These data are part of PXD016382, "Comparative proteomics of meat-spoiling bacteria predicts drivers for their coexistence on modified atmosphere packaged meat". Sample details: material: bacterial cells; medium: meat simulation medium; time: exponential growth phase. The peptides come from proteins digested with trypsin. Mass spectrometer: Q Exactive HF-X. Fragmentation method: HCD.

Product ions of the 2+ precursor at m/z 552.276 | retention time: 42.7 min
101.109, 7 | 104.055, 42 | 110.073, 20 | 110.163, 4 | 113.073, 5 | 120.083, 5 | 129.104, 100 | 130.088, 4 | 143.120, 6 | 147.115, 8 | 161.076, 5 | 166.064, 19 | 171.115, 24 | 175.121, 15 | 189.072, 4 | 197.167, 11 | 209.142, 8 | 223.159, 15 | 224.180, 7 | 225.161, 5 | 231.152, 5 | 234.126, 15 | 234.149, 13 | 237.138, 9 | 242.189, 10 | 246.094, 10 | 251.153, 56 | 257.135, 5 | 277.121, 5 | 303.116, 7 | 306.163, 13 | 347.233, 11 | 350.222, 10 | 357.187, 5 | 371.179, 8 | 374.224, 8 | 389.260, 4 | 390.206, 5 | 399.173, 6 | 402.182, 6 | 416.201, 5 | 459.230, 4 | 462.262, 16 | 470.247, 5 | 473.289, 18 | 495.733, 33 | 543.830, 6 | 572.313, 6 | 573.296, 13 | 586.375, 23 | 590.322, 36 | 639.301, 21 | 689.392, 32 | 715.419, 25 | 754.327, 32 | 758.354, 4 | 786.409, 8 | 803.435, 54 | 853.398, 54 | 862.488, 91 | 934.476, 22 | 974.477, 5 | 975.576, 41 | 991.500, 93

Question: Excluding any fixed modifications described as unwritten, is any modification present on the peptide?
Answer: No, none to report.

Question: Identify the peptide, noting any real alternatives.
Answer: LHVDGFEMR (99%)

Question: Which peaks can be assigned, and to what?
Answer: 251.153: b2+ | 853.398: y7+ | 104.055: immonium M | 495.733: y8++ | 754.327: y6+ | 639.301: y5+ | 110.073: immonium H | 223.159: a2+ | 175.121: y1+ | 306.163: y2+ | 350.222: b3+ | 120.083: immonium F
Probable co-eluting peptide: IGMNVQDLSK (2+, m/z 552.80): 147.115: y1+ | 171.115: b2+ | 234.149: y2+ | 347.233: y3+ | 416.201: b4+ | 462.262: y4+ | 590.322: y5+ | 689.392: y6+ | 803.435: y7+ | 934.476: y8+ | 991.500: y9+